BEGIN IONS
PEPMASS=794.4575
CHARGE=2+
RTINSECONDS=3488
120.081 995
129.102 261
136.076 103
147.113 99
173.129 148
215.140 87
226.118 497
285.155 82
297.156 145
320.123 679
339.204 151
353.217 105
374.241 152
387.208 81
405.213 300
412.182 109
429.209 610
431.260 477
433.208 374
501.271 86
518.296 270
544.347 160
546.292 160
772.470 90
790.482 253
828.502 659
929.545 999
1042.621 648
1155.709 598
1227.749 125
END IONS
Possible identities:
  GDFILLTGNLIGNLK (high, 99%)
Formula: C73H122N18O21 | Precursor mass error: -1.7 ppm | Backbone bonds with an ion: 9 of 14 | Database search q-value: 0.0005 | Order not fixed by the main ion series: G1-F3, G8-L10, N13-L14
Fragment matches: 147.113 -> y1; 374.241 -> y3; 431.260 -> y4; 544.347 -> y5; 828.502 -> y8; 929.545 -> y9; 1042.621 -> y10; 1155.709 -> y11; 320.123 -> b3; 433.208 -> b4; 546.292 -> b5; 129.102 -> y1-H2O; 405.213 -> a4; 518.296 -> a5; 215.140 -> int LT; 285.155 -> int GNL; 120.081 -> Imm-F

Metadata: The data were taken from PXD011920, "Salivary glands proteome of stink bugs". Salivary glands of four mature females per species dissected, sonicated in extraction buffer, centrifuged; reduced, alkylated, 2D Clean-Up Kit, in-solution trypsin digestion; nanoLC-ESI Q Exactive Plus, positive mode. Sample conditions: material: salivary glands (mature females); extract: soluble protein, trypsin digest. Peptides were produced with trypsin as the protease. Acquired on Q Exactive Plus.